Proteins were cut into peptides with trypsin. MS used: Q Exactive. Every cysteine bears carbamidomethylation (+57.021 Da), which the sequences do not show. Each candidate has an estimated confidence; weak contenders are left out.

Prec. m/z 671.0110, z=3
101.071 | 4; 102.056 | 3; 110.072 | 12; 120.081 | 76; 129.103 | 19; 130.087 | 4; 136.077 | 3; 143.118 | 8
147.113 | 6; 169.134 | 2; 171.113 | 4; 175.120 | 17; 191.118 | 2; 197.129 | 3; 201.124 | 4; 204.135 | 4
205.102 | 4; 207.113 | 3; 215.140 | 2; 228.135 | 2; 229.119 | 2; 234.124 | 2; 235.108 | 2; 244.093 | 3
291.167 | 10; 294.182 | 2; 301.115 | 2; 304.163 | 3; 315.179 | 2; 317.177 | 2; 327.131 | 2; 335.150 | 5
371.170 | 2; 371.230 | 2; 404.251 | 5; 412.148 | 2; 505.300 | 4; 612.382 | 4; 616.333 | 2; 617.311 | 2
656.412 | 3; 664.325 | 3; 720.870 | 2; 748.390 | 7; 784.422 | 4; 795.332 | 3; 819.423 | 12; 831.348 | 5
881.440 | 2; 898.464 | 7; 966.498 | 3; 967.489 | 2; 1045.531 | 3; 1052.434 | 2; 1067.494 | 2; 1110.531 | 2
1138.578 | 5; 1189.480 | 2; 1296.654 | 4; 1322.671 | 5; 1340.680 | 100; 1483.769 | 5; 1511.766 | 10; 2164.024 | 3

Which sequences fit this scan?
KLEGQDLNFFADQTLSGK
Confidence: secure, 99%

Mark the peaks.
1340.680 y_12, 120.081 immonium F, 129.103 y_1-H2O, 819.423 y_8, 291.167 y_3, 898.464 b_8, 748.390 y_7, 147.113 y_1, 404.251 y_4, 1322.671 y_12-H2O, 505.300 y_5, 204.135 y_2, 784.422 b_7, 201.124 int(LS), 101.071 immonium Q, 130.087 y_1-NH3, 197.129 int(TL-H2O), 102.056 immonium E, 966.498 y_9, 244.093 int(QD), 1045.531 b_9, 616.333 y_6-NH3, 229.119 int(DL), 215.140 int(TL), 371.230 b_3, 301.115 int(GQD), 228.135 int(LN), 881.440 b_8-NH3